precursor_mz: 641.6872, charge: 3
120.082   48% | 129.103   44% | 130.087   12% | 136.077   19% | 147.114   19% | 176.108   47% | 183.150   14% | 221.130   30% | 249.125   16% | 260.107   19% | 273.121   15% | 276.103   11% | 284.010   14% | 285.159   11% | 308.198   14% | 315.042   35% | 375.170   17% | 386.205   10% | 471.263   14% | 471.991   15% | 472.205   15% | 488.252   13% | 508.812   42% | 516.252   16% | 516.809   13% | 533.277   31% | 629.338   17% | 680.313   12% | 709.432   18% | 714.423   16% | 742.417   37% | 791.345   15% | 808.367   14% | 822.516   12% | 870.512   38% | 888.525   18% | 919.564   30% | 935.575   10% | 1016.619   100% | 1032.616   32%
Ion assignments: 147.114 y1 | 709.432 y6 | 822.516 y7 | 919.564 y8 | 1016.619 y9 | 508.812 y9²⁺ | 249.125 b2 | 533.277 b5 | 680.313 b6 | 808.367 b7 | 129.103 y1-H2O | 130.087 y1-NH3 | 516.252 b5-NH3 | 791.345 b7-NH3 | 221.130 a2 | 273.121 internal TGN | 276.103 internal M[+15.9949]Q | 285.159 internal GNI | 308.198 internal PPL | 375.170 internal NIM[+15.9949] | 386.205 internal TGNI | 471.263 internal PPLY | 120.082 F immonium | 136.077 Y immonium
Top hit: FTGNIM[+15.9949]QVPPLYSALKK [99%]
Formula: C89H143N21O24S
Theoretical neutral mass: 1922.0336 Da
Cleavages seen: 9 of 16

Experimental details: Biological source: Homo sapiens. Protein cleavage by trypsin. MS/MS fragmentation: HCD.